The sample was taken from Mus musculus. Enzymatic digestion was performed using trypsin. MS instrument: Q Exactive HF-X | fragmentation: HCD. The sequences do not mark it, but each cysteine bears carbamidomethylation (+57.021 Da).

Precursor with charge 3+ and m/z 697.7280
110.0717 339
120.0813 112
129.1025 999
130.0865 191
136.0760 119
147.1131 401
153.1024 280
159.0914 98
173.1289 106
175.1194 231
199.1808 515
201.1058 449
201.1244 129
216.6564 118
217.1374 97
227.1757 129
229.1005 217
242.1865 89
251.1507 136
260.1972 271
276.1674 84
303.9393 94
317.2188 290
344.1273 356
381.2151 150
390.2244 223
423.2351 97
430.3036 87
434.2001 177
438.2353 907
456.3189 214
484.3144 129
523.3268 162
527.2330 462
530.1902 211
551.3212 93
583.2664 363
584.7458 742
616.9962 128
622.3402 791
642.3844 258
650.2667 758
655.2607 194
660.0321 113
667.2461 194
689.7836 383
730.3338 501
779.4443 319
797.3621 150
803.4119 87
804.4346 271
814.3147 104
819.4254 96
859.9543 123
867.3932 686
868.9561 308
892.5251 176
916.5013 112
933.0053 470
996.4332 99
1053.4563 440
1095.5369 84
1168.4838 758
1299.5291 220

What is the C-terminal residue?
It is lysine (K).

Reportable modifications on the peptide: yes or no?
Nope.

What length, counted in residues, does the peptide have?
19 residues long.

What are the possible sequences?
{"LIKEGETVTEVIHGEPVIK": 0.99}

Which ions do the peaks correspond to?
y1 at 147.1131 | y2 at 260.1972 | y4 at 456.3189 | y6 at 642.3844 | y7 at 779.4443 | y7 2+ at 390.2244 | y8 at 892.5251 | y15 2+ at 804.4346 | y16 2+ at 868.9561 | y17 2+ at 933.0053 | y17 3+ at 622.3402 | y18 3+ at 660.0321 | b2 at 227.1757 | b4 at 484.3144 | b17 2+ at 916.5013 | y1-H2O at 129.1025 | y1-NH3 at 130.0865 | y2-H2O at 242.1865 | y7-H2O 2+ at 381.2151 | y16-H2O 2+ at 859.9543 | b5-H2O at 523.3268 | a2 at 199.1808 | immonium H at 110.0717